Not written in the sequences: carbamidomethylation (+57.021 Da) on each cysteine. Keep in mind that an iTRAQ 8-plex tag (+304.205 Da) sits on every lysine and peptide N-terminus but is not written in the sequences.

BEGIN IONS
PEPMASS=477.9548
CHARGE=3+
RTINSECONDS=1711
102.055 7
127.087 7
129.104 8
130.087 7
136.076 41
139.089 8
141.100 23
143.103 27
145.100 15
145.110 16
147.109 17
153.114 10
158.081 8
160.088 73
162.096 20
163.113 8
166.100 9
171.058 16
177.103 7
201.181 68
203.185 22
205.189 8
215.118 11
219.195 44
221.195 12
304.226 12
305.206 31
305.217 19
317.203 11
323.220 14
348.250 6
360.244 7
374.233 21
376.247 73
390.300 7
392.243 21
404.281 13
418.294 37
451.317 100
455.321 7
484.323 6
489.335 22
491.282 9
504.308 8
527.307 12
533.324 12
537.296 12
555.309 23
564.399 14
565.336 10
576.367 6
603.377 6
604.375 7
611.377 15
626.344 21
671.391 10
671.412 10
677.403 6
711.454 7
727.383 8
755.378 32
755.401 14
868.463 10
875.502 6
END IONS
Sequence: SYAELIK
Confidence: 0.90
Elemental formula: C52[13C]14H110N14[15N]2O18
Precursor error: -11.8 ppm
Bonds covered: 6 of 6
Protein's organism: Mus musculus
Measured neutral mass: 1430.843 Da
Order not shown by the fragments: none
Peak assignments: 451.317 y1 +K; 564.399 y2 +I; 392.243 b1 +S; 555.309 b2 +Y; 626.344 b3 +A; 755.378 b4 +E; 868.463 b5 +L; 537.296 b2-H2O; 527.307 a2; 102.055 Imm-E; 136.076 Imm-Y

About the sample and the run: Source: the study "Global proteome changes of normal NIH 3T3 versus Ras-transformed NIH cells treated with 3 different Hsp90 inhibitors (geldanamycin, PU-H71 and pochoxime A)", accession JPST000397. Sample from Mus musculus. Proteolysis: trypsin. MS instrument: TripleTOF 5600.